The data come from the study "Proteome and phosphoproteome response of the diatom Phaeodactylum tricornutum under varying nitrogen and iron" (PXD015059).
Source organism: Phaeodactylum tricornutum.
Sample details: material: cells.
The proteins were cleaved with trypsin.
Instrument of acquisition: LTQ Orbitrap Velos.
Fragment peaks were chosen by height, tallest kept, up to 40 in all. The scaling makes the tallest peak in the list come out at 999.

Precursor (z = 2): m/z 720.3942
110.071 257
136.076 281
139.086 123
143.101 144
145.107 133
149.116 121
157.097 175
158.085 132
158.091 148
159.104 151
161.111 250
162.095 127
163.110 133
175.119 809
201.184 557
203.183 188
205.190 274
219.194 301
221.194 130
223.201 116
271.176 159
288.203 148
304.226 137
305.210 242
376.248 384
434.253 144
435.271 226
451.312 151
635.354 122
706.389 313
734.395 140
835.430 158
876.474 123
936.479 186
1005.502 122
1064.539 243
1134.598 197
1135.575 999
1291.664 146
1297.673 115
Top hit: [iTRAQ8plex]-AQTEAAEFIR (99%)
Mods: an iTRAQ 8-plex tag on the N-terminus
Elemental formula: C56[13C]7H102N17[15N]O20
Calculated monoisotopic mass: 1438.7723 Da
Share of listed intensity explained: 38%
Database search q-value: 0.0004
From protein: ABC1 atypical kinase-like domain-containing protein (PHATRDRAFT_bd474, B7S438)
Residues: 62-71
Measured neutral mass: 1438.774 Da
Residues the ladder does not order: none
What each peak is:
y1: 175.119
b1: 376.248
y6: 706.389
y9: 1064.539
tag ion: 305.210
y3: 435.271
y8: 936.479
y2-17: 271.176
y7: 835.430
y2: 288.203
y1-17: 158.091
b4: 734.395
b6: 876.474
y5: 635.354